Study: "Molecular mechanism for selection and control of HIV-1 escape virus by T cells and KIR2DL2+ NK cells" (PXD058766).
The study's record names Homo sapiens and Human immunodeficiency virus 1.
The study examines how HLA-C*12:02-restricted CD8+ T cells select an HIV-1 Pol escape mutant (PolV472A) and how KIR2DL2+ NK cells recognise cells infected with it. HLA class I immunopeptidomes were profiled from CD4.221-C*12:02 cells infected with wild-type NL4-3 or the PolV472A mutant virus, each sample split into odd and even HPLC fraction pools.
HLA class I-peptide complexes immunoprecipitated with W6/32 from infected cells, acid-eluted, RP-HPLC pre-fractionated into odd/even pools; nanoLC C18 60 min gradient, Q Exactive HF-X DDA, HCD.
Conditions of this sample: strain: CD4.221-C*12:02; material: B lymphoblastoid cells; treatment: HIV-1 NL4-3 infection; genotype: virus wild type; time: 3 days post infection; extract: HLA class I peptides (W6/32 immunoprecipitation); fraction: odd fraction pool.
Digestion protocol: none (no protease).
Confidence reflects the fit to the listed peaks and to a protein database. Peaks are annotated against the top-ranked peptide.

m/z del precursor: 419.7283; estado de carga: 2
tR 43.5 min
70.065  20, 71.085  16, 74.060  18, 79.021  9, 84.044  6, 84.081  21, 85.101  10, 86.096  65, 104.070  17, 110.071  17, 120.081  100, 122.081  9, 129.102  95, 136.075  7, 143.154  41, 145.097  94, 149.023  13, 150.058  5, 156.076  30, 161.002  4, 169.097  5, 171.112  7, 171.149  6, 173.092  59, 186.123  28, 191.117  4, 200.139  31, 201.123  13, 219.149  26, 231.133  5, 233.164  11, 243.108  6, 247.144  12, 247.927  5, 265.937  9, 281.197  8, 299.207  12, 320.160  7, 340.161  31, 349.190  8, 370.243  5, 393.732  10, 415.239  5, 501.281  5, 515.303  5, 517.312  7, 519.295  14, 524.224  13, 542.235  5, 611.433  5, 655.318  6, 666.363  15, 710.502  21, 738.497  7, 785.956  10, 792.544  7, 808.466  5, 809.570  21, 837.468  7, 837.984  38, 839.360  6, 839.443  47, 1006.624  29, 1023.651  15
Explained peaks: 150.06: y1 +M, 349.19: y3 +KA, 519.30: y5 +VA, 666.36: y6 +F, 173.09: b2 +TA, 320.16: b3 +F, 74.06: a1, 145.10: a2, 299.21: int VAK, 370.24: int VAKA, 84.08: immonium K-NH3, 120.08: immonium F
Candidates:
1. TAFVAKAM [0.80]